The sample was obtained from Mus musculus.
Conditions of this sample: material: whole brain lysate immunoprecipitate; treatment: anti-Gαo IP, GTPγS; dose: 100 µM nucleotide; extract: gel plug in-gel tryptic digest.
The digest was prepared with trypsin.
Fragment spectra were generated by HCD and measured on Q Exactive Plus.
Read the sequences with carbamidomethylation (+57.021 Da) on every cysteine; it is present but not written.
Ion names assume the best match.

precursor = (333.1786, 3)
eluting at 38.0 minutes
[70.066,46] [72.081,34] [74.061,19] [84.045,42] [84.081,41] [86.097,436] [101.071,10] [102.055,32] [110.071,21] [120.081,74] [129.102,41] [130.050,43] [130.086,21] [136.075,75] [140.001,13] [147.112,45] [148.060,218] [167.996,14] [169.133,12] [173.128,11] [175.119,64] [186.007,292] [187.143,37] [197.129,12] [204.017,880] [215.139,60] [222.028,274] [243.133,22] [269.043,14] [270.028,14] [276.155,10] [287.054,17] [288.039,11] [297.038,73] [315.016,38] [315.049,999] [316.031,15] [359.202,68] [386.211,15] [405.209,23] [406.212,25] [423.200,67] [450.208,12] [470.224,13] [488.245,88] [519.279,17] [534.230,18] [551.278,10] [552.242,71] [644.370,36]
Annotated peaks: y1 +K (147.112) | y1++ (74.061) | y5 (519.279) | b2 +IT (215.139) | y1-H2O (129.102) | y1-NH3 (130.086) | b2-H2O (197.129) | a2 (187.143) | imm. K-NH3 (84.081) | imm. L/I (86.097) | imm. Y (136.075)
Candidate: ITYTDSGLK
Chance of being right: 0.90
Chemical formula: C44H72N10O16; Bonds covered: 3 of 8; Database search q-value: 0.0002; Protein match: Rotatin (Rttn, Q8R4Y8); Protein positions: 1067-1075; Protein's organism: Mus musculus; Neutral mass: 996.514 Da; Stretches of unproven order: I1-T2, Y3-T4, D5-L8